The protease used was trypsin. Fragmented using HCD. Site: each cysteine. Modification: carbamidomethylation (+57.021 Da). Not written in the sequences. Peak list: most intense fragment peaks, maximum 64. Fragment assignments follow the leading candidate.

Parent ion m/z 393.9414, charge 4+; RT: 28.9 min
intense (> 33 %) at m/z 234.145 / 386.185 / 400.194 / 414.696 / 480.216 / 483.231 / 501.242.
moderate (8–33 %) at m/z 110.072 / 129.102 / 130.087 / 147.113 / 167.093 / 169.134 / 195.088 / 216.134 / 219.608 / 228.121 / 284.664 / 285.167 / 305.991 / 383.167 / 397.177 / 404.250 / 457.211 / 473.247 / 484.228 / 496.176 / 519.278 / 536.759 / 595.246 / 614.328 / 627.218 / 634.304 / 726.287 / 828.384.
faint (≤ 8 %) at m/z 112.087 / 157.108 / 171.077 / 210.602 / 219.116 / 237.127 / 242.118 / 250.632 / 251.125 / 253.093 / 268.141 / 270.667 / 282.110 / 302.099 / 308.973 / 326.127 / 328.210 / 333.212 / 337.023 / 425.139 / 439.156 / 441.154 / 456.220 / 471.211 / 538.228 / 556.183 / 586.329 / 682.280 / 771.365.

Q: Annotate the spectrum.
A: b4 = 501.242, b3 = 400.194, y9++ = 480.216, y8++ = 414.696, y7++ = 386.185, y2 = 234.145, b4-H2O = 483.231, b2 = 285.167, y6 = 634.304, y1-H2O = 129.102, y8 = 828.384, y1 = 147.113, imm(H) = 110.072, y1-NH3 = 130.087, y10++ = 536.759, y2-H2O = 216.134, b5 = 614.328, internal GH = 195.088, y4 = 404.250, b3-NH3 = 383.167, a4 = 473.247, y5 = 519.278, internal GH-CO = 167.093, internal GHDD = 425.139, internal DDA = 302.099, internal MGH = 326.127, y7 = 771.365, y3 = 333.212, imm(R-NH3) = 112.087, y9-H2O++ = 471.211, internal MGHD = 441.154, b4++ = 251.125, a5 = 586.329, internal HDDA = 439.156, b4-H2O++ = 242.118, internal HD = 253.093, b2-NH3 = 268.141

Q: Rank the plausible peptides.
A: {"RQDTLMGHDDAVSK": "confident, 99%"}

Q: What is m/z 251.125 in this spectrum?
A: For m/z 251.125, the assignment is b4++: the first 4 residues (RQDT), charge 2+.